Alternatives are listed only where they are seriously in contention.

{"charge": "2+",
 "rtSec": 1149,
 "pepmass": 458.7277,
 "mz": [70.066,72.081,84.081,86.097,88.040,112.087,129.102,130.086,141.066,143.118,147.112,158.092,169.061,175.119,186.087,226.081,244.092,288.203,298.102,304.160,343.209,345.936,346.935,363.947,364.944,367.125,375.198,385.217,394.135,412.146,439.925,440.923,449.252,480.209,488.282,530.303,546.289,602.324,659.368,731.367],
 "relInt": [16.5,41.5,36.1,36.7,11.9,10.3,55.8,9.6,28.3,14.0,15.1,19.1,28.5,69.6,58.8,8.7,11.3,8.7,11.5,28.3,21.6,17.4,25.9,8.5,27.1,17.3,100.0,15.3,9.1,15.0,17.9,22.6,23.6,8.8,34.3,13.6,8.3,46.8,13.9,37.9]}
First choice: ANENIAER 99%
PTMs: none
Calculated monoisotopic mass: 915.4410 Da
Bonds covered: 6 of 7
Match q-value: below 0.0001
From protein: Large ribosomal subunit assembly factor BipA (bipA, A0ABM5LW21)
Organism: Bacillus atrophaeus
Measured neutral mass: 915.441 Da
Order not fixed by the main ion series: A1-N2
Peak identities:
m/z 86.097: L/I immonium
m/z 112.087: R-NH3 immonium
m/z 158.092: a2
m/z 169.061: b2-NH3
m/z 175.119: y1
m/z 186.087: b2
m/z 226.081: int(NE-H2O)
m/z 244.092: int(NE)
m/z 298.102: b3-NH3
m/z 304.160: y2
m/z 375.198: y3
m/z 412.146: b4-NH3
m/z 488.282: y4
m/z 602.324: y5
m/z 731.367: y6

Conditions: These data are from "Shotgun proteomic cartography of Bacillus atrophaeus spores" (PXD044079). Organism(s): Bacillus atrophaeus ATCC 9372. Conditions of this sample: strain: ATCC 9372; material: spores; extract: SDS-PAGE single band, trypsin digest. Proteolysis: trypsin. The instrument used was Q Exactive HF.